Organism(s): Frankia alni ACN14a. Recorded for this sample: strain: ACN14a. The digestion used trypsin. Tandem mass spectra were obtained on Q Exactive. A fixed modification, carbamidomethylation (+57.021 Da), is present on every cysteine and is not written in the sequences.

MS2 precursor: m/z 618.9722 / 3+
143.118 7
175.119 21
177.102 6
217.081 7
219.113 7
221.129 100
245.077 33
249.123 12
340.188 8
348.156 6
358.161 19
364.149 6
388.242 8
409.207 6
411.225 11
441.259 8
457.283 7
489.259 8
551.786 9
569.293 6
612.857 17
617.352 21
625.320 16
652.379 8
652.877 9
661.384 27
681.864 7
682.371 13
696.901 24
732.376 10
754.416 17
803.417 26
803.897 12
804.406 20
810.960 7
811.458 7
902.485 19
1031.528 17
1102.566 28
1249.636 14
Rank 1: TFDELFAEVADKWQR
Chance of being right: 99%
Mods: none; Calculated mass: 1853.8948 Da; Bond coverage: 12 of 14; Source protein: Phosphoribosyl-ATP pyrophosphatase (hisE, Q0RBH2); Position in protein: 54-68; Precursor neutral mass: 1853.895 Da; Stretches of unproven order: T1-F2, W13-Q14
Fragment annotation:
y1	175.12
internal DE-CO	217.08
internal FA	219.11
a2	221.13
internal DE	245.08
b2	249.12
internal FAE	348.16
internal DEL	358.16
b3	364.15
y3	489.26
y9++	551.79
y4	617.35
y10++	625.32
y11++	681.86
y5	732.38
y6	803.42
y13++	803.90
y7	902.49
y8	1031.53
y9	1102.57
y10	1249.64